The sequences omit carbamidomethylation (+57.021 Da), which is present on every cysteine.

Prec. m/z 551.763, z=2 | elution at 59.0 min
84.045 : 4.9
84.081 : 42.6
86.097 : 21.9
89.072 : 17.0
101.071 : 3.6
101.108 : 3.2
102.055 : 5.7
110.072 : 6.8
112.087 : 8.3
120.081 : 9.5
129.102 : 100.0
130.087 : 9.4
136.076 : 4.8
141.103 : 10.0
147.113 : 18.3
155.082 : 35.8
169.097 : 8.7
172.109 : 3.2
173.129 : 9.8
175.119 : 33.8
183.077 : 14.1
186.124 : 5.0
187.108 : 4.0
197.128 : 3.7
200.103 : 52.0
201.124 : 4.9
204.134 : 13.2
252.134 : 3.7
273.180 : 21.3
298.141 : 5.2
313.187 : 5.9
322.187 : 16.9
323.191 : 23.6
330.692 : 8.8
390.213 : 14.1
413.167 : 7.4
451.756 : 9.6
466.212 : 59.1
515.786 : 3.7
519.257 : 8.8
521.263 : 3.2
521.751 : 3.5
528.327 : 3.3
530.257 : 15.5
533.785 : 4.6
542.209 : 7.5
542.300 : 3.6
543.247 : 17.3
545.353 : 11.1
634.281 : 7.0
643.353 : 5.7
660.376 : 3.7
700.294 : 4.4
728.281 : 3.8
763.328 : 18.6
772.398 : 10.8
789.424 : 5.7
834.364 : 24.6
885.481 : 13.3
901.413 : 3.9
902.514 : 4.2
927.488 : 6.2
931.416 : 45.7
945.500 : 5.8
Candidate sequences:
1. (carb)-KPAEDEWGK (0.99)
PTMs: carbamylation on the N-terminus
Calculated monoisotopic mass: 1101.5091 Da
Share of listed intensity explained: 51%
Source protein: Ferritin light chain (FTL, P02792)
Location: 84-92
Organism: Homo sapiens
Annotated peaks:
84.045	Imm-E-H2O
84.081	Imm-K-NH3
101.108	Imm-K
102.055	Imm-E
129.102	y1-H2O+
130.087	y1-NH3+
147.113	y1+
172.109	b1+
186.124	y2-H2O+
187.108	y2-NH3+
204.134	y2+
252.134	b2-NH3+
298.141	int. PAE
322.187	b3-H2O+
390.213	y3+
413.167	int. PAED
466.212	y8++
519.257	y4+
542.209	int. PAEDE
543.247	precursor-NH3++
634.281	y5+
763.328	y6+
834.364	y7+
931.416	y8+

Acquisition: This one is from Homo sapiens. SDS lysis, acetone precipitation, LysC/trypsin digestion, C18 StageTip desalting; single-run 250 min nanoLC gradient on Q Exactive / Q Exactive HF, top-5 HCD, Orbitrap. Protein cleavage by trypsin. Fragmentation by HCD.